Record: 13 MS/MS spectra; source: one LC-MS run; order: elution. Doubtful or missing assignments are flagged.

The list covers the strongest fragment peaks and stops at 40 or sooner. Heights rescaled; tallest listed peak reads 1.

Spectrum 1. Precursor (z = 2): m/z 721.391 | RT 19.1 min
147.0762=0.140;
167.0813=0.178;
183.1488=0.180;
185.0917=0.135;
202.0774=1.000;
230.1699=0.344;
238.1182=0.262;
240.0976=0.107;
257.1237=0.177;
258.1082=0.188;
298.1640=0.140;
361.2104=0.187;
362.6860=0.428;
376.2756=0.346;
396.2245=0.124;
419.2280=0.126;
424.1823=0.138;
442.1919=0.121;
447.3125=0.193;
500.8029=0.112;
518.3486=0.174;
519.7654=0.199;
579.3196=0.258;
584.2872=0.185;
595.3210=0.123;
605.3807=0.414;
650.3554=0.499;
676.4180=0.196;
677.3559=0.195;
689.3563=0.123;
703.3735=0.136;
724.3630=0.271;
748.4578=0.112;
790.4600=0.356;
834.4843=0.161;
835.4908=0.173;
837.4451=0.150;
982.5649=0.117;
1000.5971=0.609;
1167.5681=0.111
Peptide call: ADPSAPINASAAK[+229.1629]
Reliability: 0.90
Bonds covered: 7 of 12 | Order not shown by the fragments: A1-A5, P6-I7
Peaks accounted for:
230.1699: cleaved tag
376.2756: y1
396.2245: int APIN
424.1823: b5-H2O
442.1919: b5
447.3125: y2
500.8029: y8++
518.3486: y3
605.3807: y4
676.4180: y5
790.4600: y6
1000.5971: y8

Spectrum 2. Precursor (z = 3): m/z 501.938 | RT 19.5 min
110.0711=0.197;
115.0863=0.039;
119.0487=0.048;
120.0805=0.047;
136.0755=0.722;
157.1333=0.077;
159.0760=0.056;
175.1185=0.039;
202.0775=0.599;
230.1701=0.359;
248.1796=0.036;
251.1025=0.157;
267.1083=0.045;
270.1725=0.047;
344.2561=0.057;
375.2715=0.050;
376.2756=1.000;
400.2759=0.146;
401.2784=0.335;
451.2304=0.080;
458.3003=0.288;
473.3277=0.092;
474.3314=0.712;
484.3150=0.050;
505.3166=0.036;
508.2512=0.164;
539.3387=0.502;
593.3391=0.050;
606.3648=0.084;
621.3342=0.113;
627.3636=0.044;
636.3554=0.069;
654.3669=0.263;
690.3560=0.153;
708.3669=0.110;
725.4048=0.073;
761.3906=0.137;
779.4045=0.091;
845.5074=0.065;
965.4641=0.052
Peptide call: ALEHGISAADYK[+229.1629]
Reliability: 0.99
Bonds covered: 8 of 11 | Order not shown by the fragments: A1-H4
Peaks accounted for:
110.0711: Imm-H
136.0755: Imm-Y
157.1333: a2
159.0760: int SA
230.1701: cleaved tag
267.1083: int EH
270.1725: y2++
376.2756: y1
451.2304: b4
508.2512: b5
539.3387: y2
593.3391: a6
621.3342: b6
636.3554: y3-H2O
654.3669: y3
690.3560: b7-H2O
708.3669: b7
725.4048: y4
761.3906: b8-H2O
779.4045: b8
965.4641: b10

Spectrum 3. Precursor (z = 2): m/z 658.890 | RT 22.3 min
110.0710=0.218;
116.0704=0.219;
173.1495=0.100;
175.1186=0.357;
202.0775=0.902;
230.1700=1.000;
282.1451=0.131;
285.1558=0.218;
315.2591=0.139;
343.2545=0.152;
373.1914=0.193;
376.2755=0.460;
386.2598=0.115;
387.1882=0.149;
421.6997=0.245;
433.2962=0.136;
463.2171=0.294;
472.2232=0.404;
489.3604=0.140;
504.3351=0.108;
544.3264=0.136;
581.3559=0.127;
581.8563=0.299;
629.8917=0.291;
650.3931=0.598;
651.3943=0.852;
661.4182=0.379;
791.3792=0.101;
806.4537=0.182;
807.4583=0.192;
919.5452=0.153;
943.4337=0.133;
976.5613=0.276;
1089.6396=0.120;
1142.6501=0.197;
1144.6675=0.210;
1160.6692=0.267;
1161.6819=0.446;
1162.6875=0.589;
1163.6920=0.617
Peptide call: LNGLITSNAGK[+229.1629]
Reliability: 0.90
Bonds covered: 7 of 10 | Order not shown by the fragments: L1-N2, T6-N8
Peaks accounted for:
230.1700: cleaved tag
285.1558: b3
376.2755: y1
433.2962: y2
504.3351: y3
806.4537: y6
919.5452: y7
1089.6396: y9

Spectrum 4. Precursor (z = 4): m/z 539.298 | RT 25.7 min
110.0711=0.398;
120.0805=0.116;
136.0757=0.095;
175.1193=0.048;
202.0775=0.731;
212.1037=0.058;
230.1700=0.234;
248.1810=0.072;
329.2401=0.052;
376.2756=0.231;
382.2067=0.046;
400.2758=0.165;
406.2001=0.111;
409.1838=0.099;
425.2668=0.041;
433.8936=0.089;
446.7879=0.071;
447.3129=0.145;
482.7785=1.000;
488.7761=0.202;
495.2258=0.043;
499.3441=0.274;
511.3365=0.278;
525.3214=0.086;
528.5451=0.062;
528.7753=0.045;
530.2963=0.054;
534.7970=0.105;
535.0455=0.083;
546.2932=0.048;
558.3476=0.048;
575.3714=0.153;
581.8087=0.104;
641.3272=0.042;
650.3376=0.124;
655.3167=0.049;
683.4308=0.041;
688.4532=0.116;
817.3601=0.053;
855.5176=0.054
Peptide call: [+229.1629]-VAVPSTAHADHLIQAK[+229.1629] and a calcium ion in place of two protons (+37.947 Da), position not fixed by the fragments
Reliability: 0.90
Peaks accounted for:
110.0711: Imm-H
230.1700: cleaved tag
329.2401: b1
376.2756: y1
400.2758: b2
433.8936: y9+++
447.3129: y2
499.3441: b3
534.7970: precursor-H2O++++
535.0455: precursor-NH3++++
546.2932: y7++
558.3476: y3-NH3
575.3714: y3
581.8087: y8++
641.3272: y9-H2O++
650.3376: y9++
683.4308: b5
688.4532: y4
855.5176: b7

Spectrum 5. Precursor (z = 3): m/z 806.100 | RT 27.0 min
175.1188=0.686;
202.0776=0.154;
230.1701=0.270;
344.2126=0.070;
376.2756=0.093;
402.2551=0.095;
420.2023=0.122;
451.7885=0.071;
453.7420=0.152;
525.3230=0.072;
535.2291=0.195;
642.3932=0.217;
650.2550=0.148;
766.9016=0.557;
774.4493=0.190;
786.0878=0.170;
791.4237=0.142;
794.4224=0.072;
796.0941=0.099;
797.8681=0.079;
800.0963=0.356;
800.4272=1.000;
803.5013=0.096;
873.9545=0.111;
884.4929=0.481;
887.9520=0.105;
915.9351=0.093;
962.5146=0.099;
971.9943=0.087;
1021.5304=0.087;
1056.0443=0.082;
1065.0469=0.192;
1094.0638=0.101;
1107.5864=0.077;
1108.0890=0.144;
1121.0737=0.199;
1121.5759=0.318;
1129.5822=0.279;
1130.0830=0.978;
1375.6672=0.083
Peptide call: [+229.1629]-K[+229.1629]SEVFSTASDNQPAVSIR, carrying a sodium ion in place of a proton (+21.982 Da) at an undetermined site
Reliability: 0.90
Peaks accounted for:
175.1188: y1
230.1701: cleaved tag
402.2551: b3++
451.7885: b4++
525.3230: b5++
642.3932: y6
766.9016: b10++
800.0963: precursor-H2O+++
800.4272: precursor-NH3+++
803.5013: b3
884.4929: y8
887.9520: b12++
971.9943: b14++
1021.5304: b15++
1056.0443: b16-H2O++
1065.0469: b16++

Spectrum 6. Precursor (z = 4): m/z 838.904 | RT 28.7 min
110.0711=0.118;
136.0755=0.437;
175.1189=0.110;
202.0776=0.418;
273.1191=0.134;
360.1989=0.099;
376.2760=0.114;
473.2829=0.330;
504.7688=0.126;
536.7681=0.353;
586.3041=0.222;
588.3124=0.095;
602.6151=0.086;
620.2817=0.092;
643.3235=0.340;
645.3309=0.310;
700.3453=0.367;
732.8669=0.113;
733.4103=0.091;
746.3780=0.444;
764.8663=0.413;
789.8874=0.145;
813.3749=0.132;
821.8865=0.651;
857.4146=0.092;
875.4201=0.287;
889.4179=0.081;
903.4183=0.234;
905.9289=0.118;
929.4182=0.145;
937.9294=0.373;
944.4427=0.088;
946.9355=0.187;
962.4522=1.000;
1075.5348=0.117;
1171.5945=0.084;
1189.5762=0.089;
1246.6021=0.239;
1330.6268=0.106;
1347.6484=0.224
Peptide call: unassigned

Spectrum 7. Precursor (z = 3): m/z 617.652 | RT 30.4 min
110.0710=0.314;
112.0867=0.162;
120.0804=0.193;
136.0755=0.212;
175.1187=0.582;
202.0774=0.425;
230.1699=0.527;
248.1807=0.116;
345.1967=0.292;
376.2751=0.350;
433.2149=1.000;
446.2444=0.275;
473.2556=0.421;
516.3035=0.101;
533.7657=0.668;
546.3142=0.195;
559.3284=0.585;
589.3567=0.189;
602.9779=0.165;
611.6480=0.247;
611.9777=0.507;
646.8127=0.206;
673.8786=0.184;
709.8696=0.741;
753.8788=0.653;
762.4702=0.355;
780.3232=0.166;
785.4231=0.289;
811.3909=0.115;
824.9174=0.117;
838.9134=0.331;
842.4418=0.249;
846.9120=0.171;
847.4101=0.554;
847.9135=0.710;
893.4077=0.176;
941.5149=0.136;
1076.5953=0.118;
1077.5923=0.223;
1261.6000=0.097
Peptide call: no peptide assigned

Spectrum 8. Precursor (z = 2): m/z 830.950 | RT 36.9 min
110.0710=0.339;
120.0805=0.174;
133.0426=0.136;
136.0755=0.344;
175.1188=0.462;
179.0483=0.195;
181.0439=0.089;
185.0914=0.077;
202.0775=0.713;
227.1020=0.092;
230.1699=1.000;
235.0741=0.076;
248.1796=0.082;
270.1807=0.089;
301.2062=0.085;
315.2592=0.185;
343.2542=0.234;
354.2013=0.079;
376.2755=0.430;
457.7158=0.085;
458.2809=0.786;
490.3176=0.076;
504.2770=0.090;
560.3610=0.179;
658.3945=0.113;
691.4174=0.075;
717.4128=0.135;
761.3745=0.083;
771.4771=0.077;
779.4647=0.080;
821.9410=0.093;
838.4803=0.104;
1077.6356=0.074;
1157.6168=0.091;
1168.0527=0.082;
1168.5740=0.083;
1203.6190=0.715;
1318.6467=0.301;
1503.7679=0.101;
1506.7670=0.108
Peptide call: [+229.1629]-IN[+0.9840]SILEQELTDR
Reliability: 0.99
Bonds covered: 7 of 11 | Order not shown by the fragments: S3-I4, Q7-E8, L9-D11
Peaks accounted for:
175.1188: y1
230.1699: cleaved tag
315.2592: a1
343.2542: b1
458.2809: b2
504.2770: y4
658.3945: b4
761.3745: y6
771.4771: b5
821.9410: precursor-H2O++
1157.6168: b8
1203.6190: y10
1318.6467: y11

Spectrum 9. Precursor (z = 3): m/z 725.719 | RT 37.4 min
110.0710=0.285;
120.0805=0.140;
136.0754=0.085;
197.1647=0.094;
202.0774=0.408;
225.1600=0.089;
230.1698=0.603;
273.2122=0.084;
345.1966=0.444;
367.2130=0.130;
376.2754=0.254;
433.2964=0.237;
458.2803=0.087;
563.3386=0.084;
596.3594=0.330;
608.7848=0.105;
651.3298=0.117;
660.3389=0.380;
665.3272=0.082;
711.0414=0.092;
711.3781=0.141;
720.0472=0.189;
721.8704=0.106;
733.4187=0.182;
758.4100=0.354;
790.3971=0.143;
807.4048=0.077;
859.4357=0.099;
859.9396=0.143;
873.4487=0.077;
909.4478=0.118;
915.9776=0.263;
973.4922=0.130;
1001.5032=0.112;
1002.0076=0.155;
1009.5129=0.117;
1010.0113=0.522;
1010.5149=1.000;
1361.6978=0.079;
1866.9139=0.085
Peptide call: unassigned

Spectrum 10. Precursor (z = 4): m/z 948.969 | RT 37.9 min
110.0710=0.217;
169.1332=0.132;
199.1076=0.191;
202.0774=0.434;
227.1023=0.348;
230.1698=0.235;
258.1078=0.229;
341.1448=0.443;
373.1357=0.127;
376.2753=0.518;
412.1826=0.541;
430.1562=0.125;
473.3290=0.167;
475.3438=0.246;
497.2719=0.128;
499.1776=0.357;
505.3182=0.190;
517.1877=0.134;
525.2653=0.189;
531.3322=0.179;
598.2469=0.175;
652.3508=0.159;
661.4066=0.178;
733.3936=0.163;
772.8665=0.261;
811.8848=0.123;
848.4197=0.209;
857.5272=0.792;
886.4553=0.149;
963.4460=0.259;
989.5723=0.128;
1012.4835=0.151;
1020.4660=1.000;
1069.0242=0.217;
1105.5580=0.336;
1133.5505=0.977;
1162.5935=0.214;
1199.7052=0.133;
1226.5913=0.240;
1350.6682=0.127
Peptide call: [+229.1629]-SLTSDDN[+0.9840]GLPENAIITAEVHSSTPQDSFMEK[+229.1629]
Reliability: 0.90
Bonds covered: 9 of 30 | Order not shown by the fragments: S1-T3, S4-D5, P10-V19, H20-M29
Peaks accounted for:
110.0710: Imm-H
230.1698: cleaved tag
341.1448: int PEN
376.2753: y1
412.1826: int PENA
505.3182: y2
525.2653: int PENAI
531.3322: b3
733.3936: b5
811.8848: y12++
848.4197: b6
963.4460: b7
1020.4660: b8
1105.5580: a9
1133.5505: b9

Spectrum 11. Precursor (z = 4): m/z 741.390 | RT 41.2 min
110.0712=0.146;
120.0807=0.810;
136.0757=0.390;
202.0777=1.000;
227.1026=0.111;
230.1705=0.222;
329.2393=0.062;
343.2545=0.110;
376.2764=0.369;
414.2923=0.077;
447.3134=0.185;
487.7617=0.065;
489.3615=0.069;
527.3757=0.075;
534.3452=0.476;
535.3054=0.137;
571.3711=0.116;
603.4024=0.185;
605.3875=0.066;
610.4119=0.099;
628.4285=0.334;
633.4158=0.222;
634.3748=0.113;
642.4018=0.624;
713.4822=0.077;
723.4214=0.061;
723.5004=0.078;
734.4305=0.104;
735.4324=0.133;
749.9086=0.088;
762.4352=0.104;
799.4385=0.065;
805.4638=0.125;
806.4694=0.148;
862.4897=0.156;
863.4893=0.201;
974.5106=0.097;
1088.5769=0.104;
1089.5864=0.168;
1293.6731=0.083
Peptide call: [+229.1629]-SAFVQETFYVGDNNLEMLANIK[+229.1629] at M+1
Reliability: 0.60
Also possible: [+229.1629]-SAFVQETFYVGDNN[+0.9840]LEMLANIK[+229.1629] (confidence 0.15); [+229.1629]-SAFVQETFYVGDN[+0.9840]NLEMLANIK[+229.1629] (confidence 0.15)
Either deamidation, or the instrument picked a heavier isotope.
Peaks accounted for, assuming the first:
120.0807: Imm-F
136.0757: Imm-Y
230.1705: cleaved tag
376.2764: y1
489.3615: y2
535.3054: b3
603.4024: y3
634.3748: b4
762.4352: b5
974.5106: b7-H2O

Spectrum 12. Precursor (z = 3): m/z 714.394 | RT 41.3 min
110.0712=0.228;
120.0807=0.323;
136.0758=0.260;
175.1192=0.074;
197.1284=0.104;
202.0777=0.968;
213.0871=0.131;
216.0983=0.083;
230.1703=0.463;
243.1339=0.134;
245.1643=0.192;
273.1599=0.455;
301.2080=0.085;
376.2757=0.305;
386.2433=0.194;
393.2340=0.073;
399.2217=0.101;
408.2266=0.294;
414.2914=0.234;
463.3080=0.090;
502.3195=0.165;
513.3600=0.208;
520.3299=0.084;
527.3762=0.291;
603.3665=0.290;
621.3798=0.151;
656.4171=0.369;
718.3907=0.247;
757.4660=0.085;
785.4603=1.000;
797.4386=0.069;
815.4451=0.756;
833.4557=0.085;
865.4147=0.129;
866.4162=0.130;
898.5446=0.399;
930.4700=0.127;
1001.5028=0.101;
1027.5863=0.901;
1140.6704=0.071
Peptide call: [+229.1629]-ALIEELEIADPDT[-18.0106]GSK[+229.1629]
Reliability: 0.50
Also possible: [+229.1629]-ALIEELEIADPD[-18.0106]TGSK[+229.1629] (confidence 0.40)
Too few site-determining ions to place the modification firmly.
Peaks accounted for, assuming the first:
213.0871: int DP
230.1703: cleaved tag
243.1339: int IE
301.2080: b1
376.2757: y1
399.2217: y6-H2O++
408.2266: y6++
414.2914: b2
463.3080: y2
502.3195: y3-H2O
520.3299: y3
527.3762: b3
603.3665: y4
656.4171: b4
718.3907: y5
757.4660: a5
785.4603: b5
797.4386: y6-H2O
815.4451: y6
898.5446: b6
930.4700: y7
1001.5028: y8
1027.5863: b7
1140.6704: b8

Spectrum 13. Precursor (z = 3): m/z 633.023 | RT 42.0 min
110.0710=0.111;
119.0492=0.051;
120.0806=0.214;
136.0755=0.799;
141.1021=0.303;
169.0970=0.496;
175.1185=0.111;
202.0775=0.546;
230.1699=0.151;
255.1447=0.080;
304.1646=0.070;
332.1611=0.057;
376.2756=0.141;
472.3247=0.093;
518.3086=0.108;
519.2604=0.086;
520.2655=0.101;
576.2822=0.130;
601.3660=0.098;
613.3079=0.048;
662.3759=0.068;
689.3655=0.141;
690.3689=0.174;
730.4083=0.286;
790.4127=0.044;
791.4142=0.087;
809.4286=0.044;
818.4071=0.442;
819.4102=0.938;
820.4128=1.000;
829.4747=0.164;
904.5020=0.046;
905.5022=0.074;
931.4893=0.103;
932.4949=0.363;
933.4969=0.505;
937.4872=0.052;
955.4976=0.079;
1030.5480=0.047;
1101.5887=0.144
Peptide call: IFQHSITQLVEEAIIR
Reliability: 0.90
Bonds covered: 7 of 15 | Order not shown by the fragments: I1-S5, I6-Q8, A13-I15
Peaks accounted for:
110.0710: Imm-H
120.0806: Imm-F
175.1185: y1
472.3247: y4
601.3660: y5
613.3079: b5
730.4083: y6
809.4286: b7-H2O
829.4747: y7
937.4872: b8-H2O
955.4976: b8

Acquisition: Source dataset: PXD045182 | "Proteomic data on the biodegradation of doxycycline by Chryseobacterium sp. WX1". Biological source: Chryseobacterium sp. P567. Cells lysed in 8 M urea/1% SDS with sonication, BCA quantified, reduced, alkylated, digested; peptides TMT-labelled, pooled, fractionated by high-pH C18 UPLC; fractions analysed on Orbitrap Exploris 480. The sample: strain: WX1; material: cells; time: 24 h; medium: doxycycline degradation medium. The protease used was trypsin. The instrument was Orbitrap Exploris 480, and the fragmentation method was HCD.